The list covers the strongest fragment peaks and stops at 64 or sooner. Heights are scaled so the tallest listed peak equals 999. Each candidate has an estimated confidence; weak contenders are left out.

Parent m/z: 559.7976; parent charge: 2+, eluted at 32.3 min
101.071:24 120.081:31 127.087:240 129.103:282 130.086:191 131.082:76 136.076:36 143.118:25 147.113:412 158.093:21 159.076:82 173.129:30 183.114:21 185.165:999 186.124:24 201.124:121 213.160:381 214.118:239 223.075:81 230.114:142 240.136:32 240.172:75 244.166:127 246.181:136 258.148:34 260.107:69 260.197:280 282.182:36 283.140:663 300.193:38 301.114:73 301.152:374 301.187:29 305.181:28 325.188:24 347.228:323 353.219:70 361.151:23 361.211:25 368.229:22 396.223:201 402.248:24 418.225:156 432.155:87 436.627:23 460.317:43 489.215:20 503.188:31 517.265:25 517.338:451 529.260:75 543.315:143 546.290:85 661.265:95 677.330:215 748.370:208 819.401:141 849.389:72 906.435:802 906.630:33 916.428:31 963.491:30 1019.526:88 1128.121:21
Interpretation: VLSAAMQGDVK
Reliability: 0.99
PTMs: none | Cleavages seen: 10 of 10 | Observed mass: 1117.581 Da | Order not fixed by the main ion series: none
Interpreted peaks: 147.113 is y1 | 246.181 is y2 | 361.211 is y3 | 418.225 is y4 | 546.290 is y5 | 677.330 is y6 | 748.370 is y7 | 819.401 is y8 | 906.435 is y9 | 1019.526 is y10 | 213.160 is b2 | 300.193 is b3 | 129.103 is y1-H2O | 130.086 is y1-NH3 | 529.260 is y5-NH3 | 282.182 is b3-H2O | 353.219 is b4-H2O | 185.165 is a2 | 131.082 is int(SA-CO) | 159.076 is int(SA) | 173.129 is int(LS-CO) | 183.114 is int(LS-H2O) | 201.124 is int(LS) | 230.114 is int(SAA) | 260.107 is int(MQ) | 301.114 is int(QGD) | 361.151 is int(SAAM) | 432.155 is int(MQGD) | 101.071 is imm. Q

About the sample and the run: Sample organism: Homo sapiens. Acquired with HCD fragmentation.